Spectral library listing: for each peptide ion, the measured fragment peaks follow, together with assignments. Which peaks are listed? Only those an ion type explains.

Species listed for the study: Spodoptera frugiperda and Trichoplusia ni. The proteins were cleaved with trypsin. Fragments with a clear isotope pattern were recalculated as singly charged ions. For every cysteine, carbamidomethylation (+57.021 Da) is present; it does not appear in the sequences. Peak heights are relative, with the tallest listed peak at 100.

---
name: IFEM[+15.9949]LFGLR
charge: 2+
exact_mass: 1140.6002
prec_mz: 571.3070
peaks:
  - [120.081, 100, "F immonium"]
  - [158.092, 6, "y1-NH3"]
  - [175.119, 27, "y1"]
  - [233.165, 66, "a2"]
  - [249.123, 13, "int. FE-CO"]
  - [259.074, 9, "int. EM[+15.9949]-H2O"]
  - [261.159, 23, "b2"]
  - [271.175, 4, "y2-NH3"]
  - [277.085, 5, "int. EM[+15.9949]"]
  - [277.118, 11, "int. FE"]
  - [288.203, 5, "y2"]
  - [328.197, 4, "y3-NH3"]
  - [345.224, 27, "y3"]
  - [424.152, 7, "int. FEM[+15.9949]"]
  - [475.265, 6, "y4-NH3"]
  - [492.292, 33, "y4"]
  - [605.377, 32, "y5"]
  - [688.413, 34, "y6-CH4SO"]
  - [752.414, 15, "y6"]
  - [817.455, 80, "y7-CH4SO"]
  - [863.446, 3, "y7-H2O"]
  - [881.452, 23, "y7"]
  - [964.523, 45, "y8-CH4SO"]
  - [1028.521, 11, "y8"]
Reliability: confident, 99%

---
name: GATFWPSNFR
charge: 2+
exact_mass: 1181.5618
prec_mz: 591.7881
peaks:
  - [120.081, 56, "F immonium"]
  - [129.066, 7, "b2"]
  - [157.097, 3, "int. PS-CO"]
  - [158.092, 5, "y1-NH3"]
  - [159.091, 19, "W immonium"]
  - [175.119, 26, "y1"]
  - [185.092, 7, "int. PS"]
  - [212.103, 21, "b3-H2O"]
  - [221.128, 11, "int. TF-CO"]
  - [230.113, 15, "b3"]
  - [249.124, 4, "int. TF"]
  - [299.133, 4, "int. PSN"]
  - [306.161, 4, "int. FW-CO"]
  - [334.155, 4, "int. FW"]
  - [359.171, 6, "b4-H2O"]
  - [371.170, 5, "int. WPS"]
  - [523.263, 5, "y4"]
  - [602.305, 4, "y5-H2O"]
  - [603.289, 10, "y5-NH3"]
  - [620.315, 100, "y5"]
  - [789.369, 8, "y6-NH3"]
  - [806.393, 34, "y6"]
  - [953.459, 10, "y7"]
Reliability: confident, 99%

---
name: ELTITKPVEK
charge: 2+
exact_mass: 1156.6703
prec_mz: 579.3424
peaks:
  - [129.102, 34, "y1-H2O"]
  - [130.086, 22, "y1-NH3"]
  - [147.113, 35, "y1"]
  - [169.134, 5, "int. PV-CO"]
  - [197.128, 22, "int. PV"]
  - [215.139, 100, "a2"]
  - [225.123, 14, "b2-H2O"]
  - [230.150, 15, "int. TK"]
  - [243.134, 25, "b2"]
  - [258.144, 19, "y2-H2O"]
  - [276.155, 12, "y2"]
  - [316.186, 4, "a3"]
  - [326.171, 40, "b3-H2O"]
  - [344.181, 16, "b3"]
  - [439.256, 6, "b4-H2O"]
  - [454.265, 9, "y4-H2O"]
  - [472.277, 71, "y4"]
  - [540.304, 8, "b5-H2O"]
  - [600.371, 20, "y5"]
  - [683.407, 6, "y6-H2O"]
  - [701.417, 75, "y6"]
  - [814.502, 41, "y7"]
  - [897.542, 11, "y8-H2O"]
  - [915.551, 83, "y8"]
  - [1028.637, 8, "y9"]
  - [1157.673, 16, "parent"]
Reliability: confident, 99%

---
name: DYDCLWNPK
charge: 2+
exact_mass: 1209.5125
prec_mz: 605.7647
peaks:
  - [129.102, 30, "y1-H2O"]
  - [130.086, 16, "y1-NH3"]
  - [133.043, 6, "C(cam) immonium"]
  - [136.076, 35, "Y immonium"]
  - [147.113, 31, "y1"]
  - [226.155, 10, "y2-H2O"]
  - [244.166, 44, "y2"]
  - [251.103, 100, "a2"]
  - [279.098, 15, "b2"]
  - [341.182, 10, "y3-NH3"]
  - [358.208, 18, "y3"]
  - [389.148, 9, "int. DCL"]
  - [544.290, 17, "y4"]
  - [657.370, 7, "y5"]
  - [932.433, 8, "y7"]
Reliability: confident, 99%

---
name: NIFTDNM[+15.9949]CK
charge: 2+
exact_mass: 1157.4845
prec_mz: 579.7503
peaks:
  - [120.081, 58, "F immonium"]
  - [129.103, 45, "y1-H2O"]
  - [130.087, 17, "y1-NH3"]
  - [147.113, 24, "y1"]
  - [200.140, 100, "a2"]
  - [228.135, 17, "b2"]
  - [307.145, 10, "y2"]
  - [390.182, 8, "y3-CH4SO"]
  - [568.221, 7, "y4"]
  - [720.298, 8, "y6-CH4SO"]
  - [784.293, 8, "y6"]
  - [867.367, 22, "y7-CH4SO"]
  - [931.377, 9, "y7"]
Reliability: confident, 99%